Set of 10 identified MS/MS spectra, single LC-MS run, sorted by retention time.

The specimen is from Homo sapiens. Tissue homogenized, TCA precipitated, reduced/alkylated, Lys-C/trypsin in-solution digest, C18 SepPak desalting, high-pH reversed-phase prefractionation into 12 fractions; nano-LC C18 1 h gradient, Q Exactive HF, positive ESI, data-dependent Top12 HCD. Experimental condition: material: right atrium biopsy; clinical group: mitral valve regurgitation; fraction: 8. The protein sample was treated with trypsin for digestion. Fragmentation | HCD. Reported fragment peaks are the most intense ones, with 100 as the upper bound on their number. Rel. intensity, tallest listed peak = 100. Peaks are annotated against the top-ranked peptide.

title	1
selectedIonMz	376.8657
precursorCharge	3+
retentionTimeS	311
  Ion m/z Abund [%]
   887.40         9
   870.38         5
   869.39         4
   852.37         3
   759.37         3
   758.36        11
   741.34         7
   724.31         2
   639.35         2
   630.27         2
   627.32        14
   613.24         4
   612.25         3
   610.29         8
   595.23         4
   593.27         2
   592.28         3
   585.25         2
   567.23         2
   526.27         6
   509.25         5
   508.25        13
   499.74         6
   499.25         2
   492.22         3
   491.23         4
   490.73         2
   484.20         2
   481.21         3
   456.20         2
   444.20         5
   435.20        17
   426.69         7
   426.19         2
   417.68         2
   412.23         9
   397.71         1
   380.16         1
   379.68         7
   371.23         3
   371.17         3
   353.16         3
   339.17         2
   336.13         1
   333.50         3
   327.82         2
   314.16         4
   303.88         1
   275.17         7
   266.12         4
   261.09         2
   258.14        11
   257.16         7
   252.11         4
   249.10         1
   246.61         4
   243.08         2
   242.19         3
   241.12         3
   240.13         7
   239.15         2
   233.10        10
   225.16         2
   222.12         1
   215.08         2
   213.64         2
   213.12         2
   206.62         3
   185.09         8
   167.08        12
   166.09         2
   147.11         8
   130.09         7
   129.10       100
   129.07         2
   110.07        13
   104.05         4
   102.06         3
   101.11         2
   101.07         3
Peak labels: 147.11 [y1 +K], 275.17 [y2 +Q], 412.23 [y3 +H], 206.62 [y3++], 526.27 [y4 +N], 627.32 [y5 +T], 314.16 [y5++], 758.36 [y6 +M], 379.68 [y6++], 887.40 [y7 +E], 444.20 [y7++], 508.25 [y8++ +K], 339.17 [y8+++], 242.19 [b2 +LK], 371.23 [b3 +E], 129.10 [y1-H2O], 130.09 [y1-NH3], 257.16 [y2-H2O], 258.14 [y2-NH3], 509.25 [y4-NH3], 610.29 [y5-NH3], 371.17 [y6-NH3++], 869.39 [y7-H2O], 870.38 [y7-NH3], 435.20 [y7-H2O++], 499.25 [y8-H2O++], 499.74 [y8-NH3++], 225.16 [b2-NH3], 215.08 [internal MT-H2O], 233.10 [internal MT], 243.08 [internal EM-H2O], 252.11 [internal NH], 261.09 [internal EM], 266.12 [internal HQ], 353.16 [internal TNH], 380.16 [internal NHQ], 481.21 [internal TNHQ], 484.20 [internal MTNH], 101.07 [Imm-Q], 101.11 [Imm-K], 102.06 [Imm-E], 104.05 [Imm-M], 110.07 [Imm-H]
Likeliest peptide: LKEMTNHQK
Certainty: high

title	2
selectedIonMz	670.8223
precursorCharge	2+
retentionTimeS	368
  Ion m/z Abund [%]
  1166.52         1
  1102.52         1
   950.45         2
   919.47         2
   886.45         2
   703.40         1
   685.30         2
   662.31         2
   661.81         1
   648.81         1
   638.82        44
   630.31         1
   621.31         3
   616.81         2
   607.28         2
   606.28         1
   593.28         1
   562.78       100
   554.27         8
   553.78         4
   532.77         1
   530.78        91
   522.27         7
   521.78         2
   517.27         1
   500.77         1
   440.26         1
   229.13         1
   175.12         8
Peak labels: 175.12 [y1 +R], 685.30 [y5], 562.78 [y9++], 1166.52 [b10], 621.31 [y5-CH4SO], 530.78 [y9-CH4SO++], 553.78 [y9-H2O++], 554.27 [y9-NH3++], 1102.52 [b10-CH4SO], 638.82 [p-CH4SO++], 661.81 [p-H2O++], 662.31 [p-NH3++], 440.26 [internal PSVR]
Likeliest peptide: TDPSVRPM(+15.99)HER
Certainty: fairly high

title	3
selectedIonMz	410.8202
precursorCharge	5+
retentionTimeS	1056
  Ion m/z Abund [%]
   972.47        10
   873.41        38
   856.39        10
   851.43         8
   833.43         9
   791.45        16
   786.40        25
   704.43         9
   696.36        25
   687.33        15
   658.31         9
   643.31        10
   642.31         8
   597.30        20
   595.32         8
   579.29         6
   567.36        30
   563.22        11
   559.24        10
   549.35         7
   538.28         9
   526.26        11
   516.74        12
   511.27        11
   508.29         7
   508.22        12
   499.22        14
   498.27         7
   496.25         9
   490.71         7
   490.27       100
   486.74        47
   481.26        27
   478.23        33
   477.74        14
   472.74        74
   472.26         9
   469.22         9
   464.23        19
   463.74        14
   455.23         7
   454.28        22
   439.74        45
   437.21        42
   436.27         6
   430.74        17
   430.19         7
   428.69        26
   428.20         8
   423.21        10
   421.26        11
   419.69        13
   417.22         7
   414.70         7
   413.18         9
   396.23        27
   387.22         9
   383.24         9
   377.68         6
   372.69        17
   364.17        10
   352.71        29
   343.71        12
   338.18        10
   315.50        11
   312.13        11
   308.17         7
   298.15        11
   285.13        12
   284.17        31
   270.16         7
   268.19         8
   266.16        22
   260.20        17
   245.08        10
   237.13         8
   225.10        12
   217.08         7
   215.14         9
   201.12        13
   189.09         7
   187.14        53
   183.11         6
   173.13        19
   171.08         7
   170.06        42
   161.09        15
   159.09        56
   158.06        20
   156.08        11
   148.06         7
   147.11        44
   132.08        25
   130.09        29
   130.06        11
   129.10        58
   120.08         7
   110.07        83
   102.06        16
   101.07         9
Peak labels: 147.11 [y1 +K], 284.17 [y2 +H], 383.24 [y3 +V], 454.28 [y4 +A], 567.36 [y5 +L], 352.71 [y6++ +H], 791.45 [y7 +S], 396.23 [y7++], 439.74 [y8++ +S], 490.27 [y9++ +T], 372.69 [b6++], 873.41 [b7 +E], 437.21 [b7++], 972.47 [b8 +V], 486.74 [b8++], 129.10 [y1-H2O], 130.09 [y1-NH3], 266.16 [y2-H2O], 436.27 [y4-H2O], 387.22 [y7-H2O++], 430.74 [y8-H2O++], 481.26 [y9-H2O++], 298.15 [b2-NH3], 364.17 [b6-NH3++], 856.39 [b7-NH3], 428.20 [b7-H2O++], 428.69 [b7-NH3++], 477.74 [b8-H2O++], 478.23 [b8-NH3++], 161.09 [internal TS-CO], 171.08 [internal TS-H2O], 173.13 [internal VT-CO], 183.11 [internal VT-H2O], 189.09 [internal TS], 201.12 [internal VT], 217.08 [internal ED-CO], 225.10 [internal SH], 237.13 [internal VH], 245.08 [internal ED], 308.17 [internal AVH], 312.13 [internal SSH], 413.18 [internal TSSH], 421.26 [internal HLAV], 430.19 [internal KGED], 102.06 [Imm-E], 110.07 [Imm-H], 159.09 [Imm-W]
Likeliest peptide: WKKGEDEVVTSSHLAVHK
Certainty: high

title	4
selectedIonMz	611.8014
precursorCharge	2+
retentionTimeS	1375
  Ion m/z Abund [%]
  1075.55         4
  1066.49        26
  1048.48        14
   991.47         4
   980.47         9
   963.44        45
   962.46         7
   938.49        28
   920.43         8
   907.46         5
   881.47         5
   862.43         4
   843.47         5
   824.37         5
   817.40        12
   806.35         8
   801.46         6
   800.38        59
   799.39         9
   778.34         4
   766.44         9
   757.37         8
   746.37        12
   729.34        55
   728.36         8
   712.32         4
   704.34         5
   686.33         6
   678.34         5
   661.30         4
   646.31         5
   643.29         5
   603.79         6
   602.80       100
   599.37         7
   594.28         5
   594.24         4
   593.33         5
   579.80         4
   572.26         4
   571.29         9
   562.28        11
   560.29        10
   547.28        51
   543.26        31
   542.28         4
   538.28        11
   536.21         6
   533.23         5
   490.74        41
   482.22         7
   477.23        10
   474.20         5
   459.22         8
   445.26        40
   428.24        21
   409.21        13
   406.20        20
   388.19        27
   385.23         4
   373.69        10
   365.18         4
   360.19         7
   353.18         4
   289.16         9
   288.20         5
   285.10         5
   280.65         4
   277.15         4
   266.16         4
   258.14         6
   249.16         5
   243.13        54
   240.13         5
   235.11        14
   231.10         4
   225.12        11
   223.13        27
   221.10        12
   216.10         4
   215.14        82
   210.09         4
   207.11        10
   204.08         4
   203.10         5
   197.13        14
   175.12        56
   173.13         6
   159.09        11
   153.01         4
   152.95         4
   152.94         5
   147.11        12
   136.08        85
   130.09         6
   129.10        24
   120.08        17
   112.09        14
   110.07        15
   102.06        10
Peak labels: 175.12 [y1 +R], 445.26 [y3 +NR], 560.29 [y4 +D], 280.65 [y4++], 746.37 [y5 +W], 373.69 [y5++], 817.40 [y6 +A], 409.21 [y6++], 980.47 [y7 +Y], 490.74 [y7++], 547.28 [y8++ +L], 243.13 [b2 +EL], 406.20 [b3 +Y], 477.23 [b4 +A], 778.34 [b6 +WD], 1048.48 [b8 +NR], 428.24 [y3-NH3], 542.28 [y4-H2O], 543.26 [y4-NH3], 728.36 [y5-H2O], 729.34 [y5-NH3], 365.18 [y5-NH3++], 799.39 [y6-H2O], 800.38 [y6-NH3], 962.46 [y7-H2O], 963.44 [y7-NH3], 482.22 [y7-NH3++], 1075.55 [y8-H2O], 538.28 [y8-H2O++], 225.12 [b2-H2O], 388.19 [b3-H2O], 459.22 [b4-H2O], 102.06 [a1], 215.14 [a2], 602.80 [p-H2O++], 207.11 [internal YA-CO], 235.11 [internal YA], 249.16 [internal LY-CO], 277.15 [internal LY], 536.21 [internal YAWD], 572.26 [internal WDNR], 112.09 [Imm-R-NH3], 136.08 [Imm-Y], 159.09 [Imm-W]
Likeliest peptide: ELYAWDNRR
Certainty: high

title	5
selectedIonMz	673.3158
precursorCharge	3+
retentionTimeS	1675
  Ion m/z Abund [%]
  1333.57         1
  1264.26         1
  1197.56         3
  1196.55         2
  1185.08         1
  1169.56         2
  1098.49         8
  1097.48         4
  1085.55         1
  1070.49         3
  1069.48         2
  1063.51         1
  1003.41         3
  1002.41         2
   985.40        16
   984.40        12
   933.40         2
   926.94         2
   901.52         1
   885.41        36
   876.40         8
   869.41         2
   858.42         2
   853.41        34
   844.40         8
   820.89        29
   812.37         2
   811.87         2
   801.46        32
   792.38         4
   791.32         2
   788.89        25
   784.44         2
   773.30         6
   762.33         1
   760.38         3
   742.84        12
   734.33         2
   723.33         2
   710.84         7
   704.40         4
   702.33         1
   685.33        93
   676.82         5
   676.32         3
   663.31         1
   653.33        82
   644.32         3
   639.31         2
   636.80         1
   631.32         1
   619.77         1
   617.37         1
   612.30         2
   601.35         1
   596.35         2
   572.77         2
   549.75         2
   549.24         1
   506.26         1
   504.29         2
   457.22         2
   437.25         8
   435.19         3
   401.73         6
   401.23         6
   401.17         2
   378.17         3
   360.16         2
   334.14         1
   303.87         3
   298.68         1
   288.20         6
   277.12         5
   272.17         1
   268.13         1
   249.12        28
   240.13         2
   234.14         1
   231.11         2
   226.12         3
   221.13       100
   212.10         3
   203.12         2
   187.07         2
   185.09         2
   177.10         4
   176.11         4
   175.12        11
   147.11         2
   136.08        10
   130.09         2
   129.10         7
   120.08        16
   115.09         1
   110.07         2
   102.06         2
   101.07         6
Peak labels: 175.12 [y1 +R], 437.25 [y3 +VY], 572.77 [y9++], 636.80 [y10++ +Q], 685.33 [y11++ +P], 742.84 [y12++ +D], 792.38 [y13++ +V], 820.89 [y14++ +G], 885.41 [y15++ +E], 249.12 [b2 +TF], 378.17 [b3 +E], 435.19 [b4 +G], 268.13 [y4-NH3++], 653.33 [y11-CH4SO++], 676.32 [y11-H2O++], 676.82 [y11-NH3++], 710.84 [y12-CH4SO++], 734.33 [y12-NH3++], 760.38 [y13-CH4SO++], 788.89 [y14-CH4SO++], 811.87 [y14-H2O++], 812.37 [y14-NH3++], 853.41 [y15-CH4SO++], 876.40 [y15-H2O++], 231.11 [b2-H2O], 360.16 [b3-H2O], 221.13 [a2], 187.07 [internal EG], 226.12 [internal PQ], 277.12 [internal FE], 334.14 [internal FEG], 401.17 [internal EGVD], 101.07 [Imm-Q], 102.06 [Imm-E], 120.08 [Imm-F], 136.08 [Imm-Y]
Likeliest peptide: TFEGVDPQTTSM(+15.99)RDVYR
Certainty: high

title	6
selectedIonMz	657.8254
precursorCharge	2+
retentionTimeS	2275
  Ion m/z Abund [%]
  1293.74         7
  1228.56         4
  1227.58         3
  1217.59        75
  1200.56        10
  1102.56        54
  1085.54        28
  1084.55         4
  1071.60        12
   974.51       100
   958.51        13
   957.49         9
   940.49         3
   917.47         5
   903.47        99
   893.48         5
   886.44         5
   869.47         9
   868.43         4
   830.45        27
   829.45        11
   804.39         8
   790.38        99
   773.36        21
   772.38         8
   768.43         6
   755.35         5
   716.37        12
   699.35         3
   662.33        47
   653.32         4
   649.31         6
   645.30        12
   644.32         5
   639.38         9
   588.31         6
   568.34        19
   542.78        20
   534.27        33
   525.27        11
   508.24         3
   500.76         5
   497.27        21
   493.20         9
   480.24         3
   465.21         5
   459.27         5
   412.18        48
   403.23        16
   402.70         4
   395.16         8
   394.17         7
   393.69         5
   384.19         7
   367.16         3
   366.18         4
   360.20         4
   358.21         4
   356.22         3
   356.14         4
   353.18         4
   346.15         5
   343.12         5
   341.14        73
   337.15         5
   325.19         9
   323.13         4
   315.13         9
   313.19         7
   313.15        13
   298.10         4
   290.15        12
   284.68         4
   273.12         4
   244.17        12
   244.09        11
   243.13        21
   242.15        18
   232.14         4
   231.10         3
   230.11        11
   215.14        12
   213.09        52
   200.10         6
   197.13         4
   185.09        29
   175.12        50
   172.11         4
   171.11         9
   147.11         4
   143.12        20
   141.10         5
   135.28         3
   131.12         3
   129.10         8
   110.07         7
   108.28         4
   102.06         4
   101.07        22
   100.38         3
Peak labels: 175.12 [y1 +R], 290.15 [y2 +D], 403.23 [y3 +L], 534.27 [y4 +M], 662.33 [y5 +Q], 790.38 [y6 +Q], 903.47 [y7 +L], 974.51 [y8 +A], 1102.56 [y9 +Q], 1217.59 [y10 +D], 213.09 [b2 +PD], 341.14 [b3 +Q], 412.18 [b4 +A], 525.27 [b5 +L], 653.32 [b6 +Q], 273.12 [y2-NH3], 644.32 [y5-H2O], 645.30 [y5-NH3], 772.38 [y6-H2O], 773.36 [y6-NH3], 886.44 [y7-NH3], 1084.55 [y9-H2O], 1085.54 [y9-NH3], 542.78 [y9-H2O++], 1200.56 [y10-NH3], 323.13 [b3-H2O], 394.17 [b4-H2O], 395.16 [b4-NH3], 508.24 [b5-NH3], 185.09 [a2], 313.15 [a3], 384.19 [a4], 497.27 [a5], 649.31 [p-NH3++], 172.11 [internal QA-CO], 200.10 [internal QA], 242.15 [internal LQ], 244.09 [internal DQ], 313.19 [internal QAL], 315.13 [internal DQA], 101.07 [Imm-Q]
Likeliest peptide: PDQALQQMLDR
Certainty: high

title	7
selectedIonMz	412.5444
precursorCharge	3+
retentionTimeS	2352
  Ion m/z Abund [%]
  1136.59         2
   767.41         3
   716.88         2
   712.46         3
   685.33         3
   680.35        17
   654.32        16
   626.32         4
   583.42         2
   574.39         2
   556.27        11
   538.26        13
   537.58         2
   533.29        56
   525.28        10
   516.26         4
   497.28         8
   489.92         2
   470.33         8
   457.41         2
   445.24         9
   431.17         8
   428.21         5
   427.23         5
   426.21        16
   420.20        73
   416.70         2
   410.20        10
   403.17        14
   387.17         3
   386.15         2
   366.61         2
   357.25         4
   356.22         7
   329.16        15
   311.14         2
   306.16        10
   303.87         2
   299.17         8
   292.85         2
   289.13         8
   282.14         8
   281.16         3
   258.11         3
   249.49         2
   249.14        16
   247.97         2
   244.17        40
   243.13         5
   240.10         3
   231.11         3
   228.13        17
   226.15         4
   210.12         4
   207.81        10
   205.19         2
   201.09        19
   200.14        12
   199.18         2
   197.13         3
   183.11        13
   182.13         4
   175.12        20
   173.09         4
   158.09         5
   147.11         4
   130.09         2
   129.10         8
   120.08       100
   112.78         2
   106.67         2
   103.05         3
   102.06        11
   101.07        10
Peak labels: 175.12 [y1 +R], 306.16 [y2 +M], 420.20 [y3 +N], 533.29 [y4 +L], 680.35 [y5 +F], 228.13 [b2 +QV], 299.17 [b3 +A], 428.21 [b4 +E], 556.27 [b5 +Q], 158.09 [y1-NH3], 289.13 [y2-NH3], 403.17 [y3-NH3], 516.26 [y4-NH3], 210.12 [b2-H2O], 281.16 [b3-H2O], 282.14 [b3-NH3], 410.20 [b4-H2O], 538.26 [b5-H2O], 685.33 [b6-H2O], 101.07 [a1], 200.14 [a2], 173.09 [internal AE-CO], 201.09 [internal AE], 240.10 [internal EQ-H2O], 258.11 [internal EQ], 102.06 [Imm-E], 120.08 [Imm-F]
Likeliest peptide: QVAEQFLNMR
Certainty: high

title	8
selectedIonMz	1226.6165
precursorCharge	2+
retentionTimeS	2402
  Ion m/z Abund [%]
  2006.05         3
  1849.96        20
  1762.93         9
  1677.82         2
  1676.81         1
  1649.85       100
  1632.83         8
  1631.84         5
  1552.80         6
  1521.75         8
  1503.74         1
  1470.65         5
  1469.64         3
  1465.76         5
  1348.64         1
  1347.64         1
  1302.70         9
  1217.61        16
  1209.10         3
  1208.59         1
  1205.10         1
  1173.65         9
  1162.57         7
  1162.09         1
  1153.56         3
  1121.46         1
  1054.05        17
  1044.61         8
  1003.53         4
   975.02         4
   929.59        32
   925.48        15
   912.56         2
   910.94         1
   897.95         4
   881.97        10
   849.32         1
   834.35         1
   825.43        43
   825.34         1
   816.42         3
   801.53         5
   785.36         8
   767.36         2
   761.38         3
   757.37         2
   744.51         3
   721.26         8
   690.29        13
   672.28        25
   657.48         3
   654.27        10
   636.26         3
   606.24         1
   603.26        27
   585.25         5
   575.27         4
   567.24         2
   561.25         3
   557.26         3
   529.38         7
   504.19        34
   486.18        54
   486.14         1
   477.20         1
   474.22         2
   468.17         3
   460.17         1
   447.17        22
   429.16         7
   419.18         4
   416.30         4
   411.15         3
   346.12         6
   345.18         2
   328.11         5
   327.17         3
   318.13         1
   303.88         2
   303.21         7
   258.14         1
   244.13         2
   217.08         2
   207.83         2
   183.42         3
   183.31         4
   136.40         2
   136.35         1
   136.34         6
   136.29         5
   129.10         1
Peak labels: 303.21 [y2 +RK], 416.30 [y3 +I], 529.38 [y4 +L], 657.48 [y5 +K], 744.51 [y6 +S], 801.53 [y7 +G], 929.59 [y8 +Q], 1044.61 [y9 +D], 1173.65 [y10 +E], 1302.70 [y11 +E], 1465.76 [y12 +Y], 1552.80 [y13 +S], 1649.85 [y14 +P], 825.43 [y14++], 1762.93 [y15 +L], 881.97 [y15++], 1849.96 [y16 +S], 925.48 [y16++], 975.02 [y17++ +V], 2006.05 [y18 +G], 1003.53 [y18++], 1054.05 [y19++ +T], 1162.09 [y21++ +TD], 346.12 [b3 +(+42.01)-STD], 447.17 [b4 +T], 504.19 [b5 +G], 603.26 [b6 +V], 690.29 [b7 +S], 1153.56 [b21++], 129.10 [y1-H2O], 912.56 [y8-NH3], 1631.84 [y14-H2O], 1632.83 [y14-NH3], 816.42 [y14-H2O++], 328.11 [b3-H2O], 429.16 [b4-H2O], 486.18 [b5-H2O], 585.25 [b6-H2O], 672.28 [b7-H2O], 785.36 [b8-H2O], 318.13 [a3], 419.18 [a4], 575.27 [a6], 1217.61 [p-H2O++], 217.08 [internal TD], 244.13 [internal GVS], 258.14 [internal TGV], 345.18 [internal TGVS], 477.20 [internal PSYE], 606.24 [internal PSYEE], 721.26 [internal PSYEED]
Likeliest peptide: (+42.01)-STDTGVSLPSYEEDQGSKLIRK
Certainty: high

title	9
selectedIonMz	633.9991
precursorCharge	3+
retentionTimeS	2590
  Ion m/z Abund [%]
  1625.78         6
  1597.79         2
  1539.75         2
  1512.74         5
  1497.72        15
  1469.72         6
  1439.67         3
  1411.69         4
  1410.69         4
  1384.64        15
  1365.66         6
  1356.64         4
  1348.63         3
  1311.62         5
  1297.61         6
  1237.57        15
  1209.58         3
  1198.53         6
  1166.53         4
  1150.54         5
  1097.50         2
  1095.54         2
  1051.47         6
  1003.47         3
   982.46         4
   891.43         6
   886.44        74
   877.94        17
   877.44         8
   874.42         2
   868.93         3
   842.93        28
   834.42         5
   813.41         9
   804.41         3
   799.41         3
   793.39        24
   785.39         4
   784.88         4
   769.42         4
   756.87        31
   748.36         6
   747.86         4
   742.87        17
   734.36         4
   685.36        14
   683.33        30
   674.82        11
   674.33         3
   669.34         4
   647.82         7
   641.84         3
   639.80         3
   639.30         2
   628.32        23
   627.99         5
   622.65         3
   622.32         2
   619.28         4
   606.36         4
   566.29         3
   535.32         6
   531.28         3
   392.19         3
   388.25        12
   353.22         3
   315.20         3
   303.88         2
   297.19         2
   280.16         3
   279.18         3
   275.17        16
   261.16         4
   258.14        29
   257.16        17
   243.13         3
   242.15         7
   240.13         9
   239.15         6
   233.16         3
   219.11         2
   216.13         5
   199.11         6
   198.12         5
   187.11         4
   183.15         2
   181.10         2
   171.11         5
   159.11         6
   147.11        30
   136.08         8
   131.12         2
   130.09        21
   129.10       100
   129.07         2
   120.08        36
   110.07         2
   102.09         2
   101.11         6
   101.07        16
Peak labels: 147.11 [y1 +K], 275.17 [y2 +Q], 388.25 [y3 +L], 535.32 [y4 +F], 606.36 [y5 +A], 769.42 [y6 +Y], 641.84 [y10++], 685.36 [y11++ +S], 742.87 [y12++ +D], 793.39 [y13++ +T], 842.93 [y14++ +V], 886.44 [y15++ +S], 216.13 [b2 +KS], 315.20 [b3 +V], 531.28 [b5 +TD], 566.29 [b10++], 647.82 [b11++ +Y], 1365.66 [b12 +A], 683.33 [b12++], 1512.74 [b13 +F], 756.87 [b13++], 813.41 [b14++ +L], 877.44 [b15++ +Q], 129.10 [y1-H2O], 130.09 [y1-NH3], 257.16 [y2-H2O], 258.14 [y2-NH3], 734.36 [y12-NH3++], 784.88 [y13-NH3++], 834.42 [y14-NH3++], 877.94 [y15-NH3++], 198.12 [b2-H2O], 199.11 [b2-NH3], 297.19 [b3-H2O], 639.30 [b11-NH3++], 1348.63 [b12-NH3], 674.33 [b12-H2O++], 674.82 [b12-NH3++], 747.86 [b13-H2O++], 748.36 [b13-NH3++], 804.41 [b14-H2O++], 868.93 [b15-NH3++], 101.11 [a1], 627.99 [p-H2O+++], 628.32 [p-NH3+++], 159.11 [internal SV-CO], 187.11 [internal SV], 219.11 [internal AF], 233.16 [internal FL-CO], 242.15 [internal LQ], 261.16 [internal FL], 101.07 [Imm-Q], 120.08 [Imm-F], 136.08 [Imm-Y], 639.80 [b11-NH3++ M+1], 785.39 [y13-NH3++ M+1]
Likeliest peptide: KSVTDSIRDEYAFLQK
Certainty: high

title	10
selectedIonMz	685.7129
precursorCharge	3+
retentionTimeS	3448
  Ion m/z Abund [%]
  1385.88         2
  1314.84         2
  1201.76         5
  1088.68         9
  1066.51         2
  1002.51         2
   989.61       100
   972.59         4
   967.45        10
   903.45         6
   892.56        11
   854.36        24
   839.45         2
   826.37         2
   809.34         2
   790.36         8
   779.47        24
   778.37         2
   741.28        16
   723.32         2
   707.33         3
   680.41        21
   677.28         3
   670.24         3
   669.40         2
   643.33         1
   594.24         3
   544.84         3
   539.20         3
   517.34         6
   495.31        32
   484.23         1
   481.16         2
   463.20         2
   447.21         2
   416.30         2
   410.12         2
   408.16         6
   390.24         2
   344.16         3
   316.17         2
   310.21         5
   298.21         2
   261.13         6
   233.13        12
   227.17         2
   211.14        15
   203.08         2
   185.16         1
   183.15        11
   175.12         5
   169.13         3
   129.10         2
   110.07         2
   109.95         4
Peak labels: 175.12 [y1 +R], 416.30 [y3 +IK], 517.34 [y4 +T], 680.41 [y5 +Y], 779.47 [y6 +V], 390.24 [y6++], 892.56 [y7 +L], 989.61 [y8 +P], 495.31 [y8++], 1088.68 [y9 +V], 544.84 [y9++], 1201.76 [y10 +L], 1314.84 [y11 +L], 1385.88 [y12 +A], 261.13 [b2 +M(+15.99)L], 408.16 [b3 +M(+15.99)], 539.20 [b4 +M], 670.24 [b5 +M], 741.28 [b6 +A], 854.36 [b7 +L], 967.45 [b8 +L], 1066.51 [b9 +V], 972.59 [y8-NH3], 344.16 [b3-CH4SO], 677.28 [b6-CH4SO], 790.36 [b7-CH4SO], 903.45 [b8-CH4SO], 1002.51 [b9-CH4SO], 233.13 [a2], 826.37 [a7], 183.15 [internal PL-CO], 203.08 [internal MA], 211.14 [internal PL], 227.17 [internal LL], 298.21 [internal ALL], 310.21 [internal LVP], 316.17 [internal MAL], 410.12 [internal M(+15.99)MM], 447.21 [internal MMAL], 481.16 [internal M(+15.99)MMA]
Likeliest peptide: M(+15.99)LM(+15.99)MMALLVPLVYTIKR
Certainty: fairly high